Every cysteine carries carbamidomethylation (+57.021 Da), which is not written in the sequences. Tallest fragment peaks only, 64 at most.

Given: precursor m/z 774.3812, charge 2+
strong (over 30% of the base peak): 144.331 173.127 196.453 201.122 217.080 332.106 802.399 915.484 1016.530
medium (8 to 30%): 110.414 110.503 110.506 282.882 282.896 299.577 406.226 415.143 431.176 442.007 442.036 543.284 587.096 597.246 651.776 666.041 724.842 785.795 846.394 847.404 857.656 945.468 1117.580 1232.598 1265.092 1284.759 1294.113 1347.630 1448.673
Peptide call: VTDDTTISTAHATSK, probability 0.99
Calculated mass: 1546.7475 Da
Precursor mass error: +0.2 ppm
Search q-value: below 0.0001
Protein match: Disks large homolog 1 (LOC115590749, A0A671YPS3)
Species: Sparus aurata
Precursor neutral mass: 1546.748 Da
Order not fixed by the main ion series: S8-A10, A12-K15
Marked peaks: 802.399 [y8], 915.484 [y9], 1016.530 [y10], 201.122 [b2], 332.106 [TDD internal], 173.127 [a2], 217.080 [TD internal], 1117.580 [y11], 1347.630 [y13], 724.842 [y14++], 406.226 [y4], 431.176 [b4], 543.284 [y5], 1448.673 [y14], 1232.598 [y12]

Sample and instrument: Origin (species): Sparus aurata. Conditions of this sample: material: skin mucus; treatment: hypoxia. Digestion enzyme: trypsin. Acquisition instrument: Q Exactive.